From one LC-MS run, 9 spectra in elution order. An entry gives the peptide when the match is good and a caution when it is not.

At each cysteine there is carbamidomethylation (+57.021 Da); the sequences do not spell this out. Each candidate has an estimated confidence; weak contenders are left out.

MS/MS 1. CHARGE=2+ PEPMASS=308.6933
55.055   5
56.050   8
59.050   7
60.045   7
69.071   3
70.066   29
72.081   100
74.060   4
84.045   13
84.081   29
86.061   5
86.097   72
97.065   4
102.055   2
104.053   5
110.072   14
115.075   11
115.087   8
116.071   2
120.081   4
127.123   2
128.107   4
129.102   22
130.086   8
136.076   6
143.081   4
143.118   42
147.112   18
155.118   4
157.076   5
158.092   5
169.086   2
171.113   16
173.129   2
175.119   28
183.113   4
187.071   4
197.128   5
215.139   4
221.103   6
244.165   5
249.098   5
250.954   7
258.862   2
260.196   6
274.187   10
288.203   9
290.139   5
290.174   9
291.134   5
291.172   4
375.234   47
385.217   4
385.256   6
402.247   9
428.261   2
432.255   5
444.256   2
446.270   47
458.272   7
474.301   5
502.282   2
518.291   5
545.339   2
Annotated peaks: no ion series assigned
Candidate: unknown

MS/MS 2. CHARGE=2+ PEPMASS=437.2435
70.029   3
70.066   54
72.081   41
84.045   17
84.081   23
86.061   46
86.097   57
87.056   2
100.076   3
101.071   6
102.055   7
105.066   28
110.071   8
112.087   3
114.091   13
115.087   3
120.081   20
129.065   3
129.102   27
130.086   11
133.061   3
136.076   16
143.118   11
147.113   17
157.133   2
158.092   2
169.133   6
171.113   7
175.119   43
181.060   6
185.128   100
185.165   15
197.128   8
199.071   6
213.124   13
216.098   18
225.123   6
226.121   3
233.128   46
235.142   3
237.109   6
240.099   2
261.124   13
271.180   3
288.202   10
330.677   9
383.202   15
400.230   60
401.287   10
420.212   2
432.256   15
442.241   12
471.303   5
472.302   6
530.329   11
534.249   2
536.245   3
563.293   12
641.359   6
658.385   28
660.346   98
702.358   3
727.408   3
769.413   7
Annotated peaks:
mz,ion
175.119,y1+ +R
288.202,y2+ +L
401.287,y3+ +I
530.329,y4+ +E
658.385,y5+ +Q
216.098,b2+ +SQ
158.092,y1-NH3+
271.180,y2-NH3+
641.359,y5-NH3+
769.413,y6-NH3+
199.071,b2-NH3+
84.045,imm E-H2O
86.097,imm L/I
101.071,imm Q
102.055,imm E
112.087,imm R-NH3
Candidate: SQQEILR
Confidence in the match: 85%

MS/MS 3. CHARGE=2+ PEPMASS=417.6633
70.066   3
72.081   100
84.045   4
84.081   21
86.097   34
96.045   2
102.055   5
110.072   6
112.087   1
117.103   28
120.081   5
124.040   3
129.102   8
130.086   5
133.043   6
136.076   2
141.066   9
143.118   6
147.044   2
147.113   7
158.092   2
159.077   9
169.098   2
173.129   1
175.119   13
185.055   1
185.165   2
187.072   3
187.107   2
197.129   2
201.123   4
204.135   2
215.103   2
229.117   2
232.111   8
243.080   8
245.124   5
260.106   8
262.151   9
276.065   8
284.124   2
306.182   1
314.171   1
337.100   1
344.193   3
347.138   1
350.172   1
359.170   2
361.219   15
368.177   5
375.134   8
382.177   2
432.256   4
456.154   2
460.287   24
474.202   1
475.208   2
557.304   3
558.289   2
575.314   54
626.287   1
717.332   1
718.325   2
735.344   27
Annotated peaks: no ion series assigned
Candidate: no peptide assigned

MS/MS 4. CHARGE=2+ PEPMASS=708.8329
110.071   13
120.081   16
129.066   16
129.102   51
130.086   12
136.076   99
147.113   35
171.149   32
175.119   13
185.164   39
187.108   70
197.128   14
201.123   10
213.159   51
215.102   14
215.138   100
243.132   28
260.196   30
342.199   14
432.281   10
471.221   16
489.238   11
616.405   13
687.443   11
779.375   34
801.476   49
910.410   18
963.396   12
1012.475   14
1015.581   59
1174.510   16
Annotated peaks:
mz,ion
147.113,y1+ +K
260.196,y2+ +I
779.375,y7+
910.410,y8+ +M
1174.510,y10+ +YT
243.132,b2+ +EI
129.102,y1-H2O+
130.086,y1-NH3+
489.238,b4-H2O+
215.138,a2+
136.076,imm Y
Candidate: EIYTMDSTTDIK
Confidence in the match: 90%

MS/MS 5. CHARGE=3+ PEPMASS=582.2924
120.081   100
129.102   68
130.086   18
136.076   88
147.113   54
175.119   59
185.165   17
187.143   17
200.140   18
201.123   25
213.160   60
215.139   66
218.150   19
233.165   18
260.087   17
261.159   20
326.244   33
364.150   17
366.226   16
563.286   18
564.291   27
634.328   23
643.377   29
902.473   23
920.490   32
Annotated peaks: no ion series assigned
Candidate: unidentified

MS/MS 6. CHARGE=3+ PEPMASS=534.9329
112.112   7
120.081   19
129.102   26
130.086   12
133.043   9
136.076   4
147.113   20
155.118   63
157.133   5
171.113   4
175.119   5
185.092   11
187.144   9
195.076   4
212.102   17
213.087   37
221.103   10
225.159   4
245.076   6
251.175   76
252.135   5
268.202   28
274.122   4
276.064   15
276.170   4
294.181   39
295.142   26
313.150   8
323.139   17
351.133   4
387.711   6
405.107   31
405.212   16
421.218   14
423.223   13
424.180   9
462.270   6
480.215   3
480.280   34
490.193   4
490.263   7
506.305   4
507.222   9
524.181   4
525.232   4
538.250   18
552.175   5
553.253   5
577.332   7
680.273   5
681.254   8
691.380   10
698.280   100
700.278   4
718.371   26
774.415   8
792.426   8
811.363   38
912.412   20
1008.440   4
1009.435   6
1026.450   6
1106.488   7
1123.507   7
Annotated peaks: no ion series assigned
Candidate: no peptide assigned

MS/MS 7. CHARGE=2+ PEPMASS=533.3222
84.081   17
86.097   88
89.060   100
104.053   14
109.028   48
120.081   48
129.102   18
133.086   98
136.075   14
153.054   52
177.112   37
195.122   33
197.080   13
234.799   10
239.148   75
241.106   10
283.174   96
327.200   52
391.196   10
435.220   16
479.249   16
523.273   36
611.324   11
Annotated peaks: no ion series assigned
Candidate: no reliable match

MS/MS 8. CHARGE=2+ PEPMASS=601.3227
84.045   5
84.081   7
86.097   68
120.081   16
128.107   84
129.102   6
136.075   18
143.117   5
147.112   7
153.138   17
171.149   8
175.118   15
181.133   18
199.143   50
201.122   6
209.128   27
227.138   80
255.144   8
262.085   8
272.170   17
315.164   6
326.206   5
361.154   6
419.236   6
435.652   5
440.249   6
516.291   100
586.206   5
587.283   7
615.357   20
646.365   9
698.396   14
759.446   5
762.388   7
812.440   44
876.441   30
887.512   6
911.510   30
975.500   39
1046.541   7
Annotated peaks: no ion series assigned
Candidate: no confident match

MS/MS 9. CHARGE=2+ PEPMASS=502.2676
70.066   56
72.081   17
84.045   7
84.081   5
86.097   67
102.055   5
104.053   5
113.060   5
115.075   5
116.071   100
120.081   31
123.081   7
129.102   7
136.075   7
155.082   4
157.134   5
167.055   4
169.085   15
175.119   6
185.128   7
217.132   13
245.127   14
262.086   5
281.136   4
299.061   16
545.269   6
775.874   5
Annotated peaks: no ion series assigned
Candidate: not identified

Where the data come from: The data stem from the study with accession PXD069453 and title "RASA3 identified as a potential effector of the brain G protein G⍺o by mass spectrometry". Sample: Mus musculus. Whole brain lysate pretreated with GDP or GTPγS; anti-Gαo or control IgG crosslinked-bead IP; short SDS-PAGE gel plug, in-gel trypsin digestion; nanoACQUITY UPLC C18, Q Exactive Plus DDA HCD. Recorded for this sample: material: whole brain lysate immunoprecipitate; treatment: anti-Gαo IP, GTPγS; dose: 100 µM nucleotide; extract: gel plug in-gel tryptic digest. Digestion enzyme: trypsin. Measurements were performed with Q Exactive Plus as the instrument.